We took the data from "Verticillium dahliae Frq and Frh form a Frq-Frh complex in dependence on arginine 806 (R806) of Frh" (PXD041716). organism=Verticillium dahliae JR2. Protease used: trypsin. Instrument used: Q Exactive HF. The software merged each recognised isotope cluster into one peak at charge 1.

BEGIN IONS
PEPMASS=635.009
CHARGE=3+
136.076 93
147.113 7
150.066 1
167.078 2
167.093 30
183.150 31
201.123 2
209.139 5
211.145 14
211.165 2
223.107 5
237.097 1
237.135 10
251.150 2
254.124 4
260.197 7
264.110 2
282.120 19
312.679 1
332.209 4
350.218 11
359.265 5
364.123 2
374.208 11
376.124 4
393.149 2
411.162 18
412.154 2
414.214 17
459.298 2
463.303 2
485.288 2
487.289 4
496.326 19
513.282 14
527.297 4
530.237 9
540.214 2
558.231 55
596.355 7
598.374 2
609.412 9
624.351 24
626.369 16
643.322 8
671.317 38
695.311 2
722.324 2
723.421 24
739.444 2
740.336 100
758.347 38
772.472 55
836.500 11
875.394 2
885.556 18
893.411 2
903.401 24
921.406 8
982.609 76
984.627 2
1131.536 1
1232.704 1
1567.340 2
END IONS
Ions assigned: 147.113 (y1 +K), 260.197 (y2 +L), 359.265 (y3 +V), 496.326 (y4 +H), 609.412 (y5 +L), 772.472 (y6 +Y), 885.556 (y7 +I), 982.609 (y8 +P), 1232.704 (y10 +SY), 282.120 (b2 +(+57.02)-HS), 411.162 (b3 +E), 558.231 (b4 +F), 671.317 (b5 +I), 758.347 (b6 +S), 921.406 (b7 +Y), 264.110 (b2-H2O), 393.149 (b3-H2O), 740.336 (b6-H2O), 903.401 (b7-H2O), 167.093 (a1), 254.124 (a2), 530.237 (a4), 643.322 (a5), 893.411 (a7), 183.150 (internal PI-CO), 201.123 (internal IS), 209.139 (internal HV-CO), 211.145 (internal PI), 237.135 (internal HV), 251.150 (internal LH), 350.218 (internal LHV), 374.208 (internal YPI), 414.214 (internal YLH), 463.303 (internal LHVL), 487.289 (internal PIYL), 513.282 (internal YLHV), 527.297 (internal IYLH), 624.351 (internal PIYLH), 723.421 (internal PIYLHV), 136.076 (immonium Y)
Best candidate: (+57.02)-HSEFISYPIYLHVLK
How sure: 0.60
Next best: H(+57.02)SEFISYPIYLHVLK (0.10)
The site of the modification is ambiguous.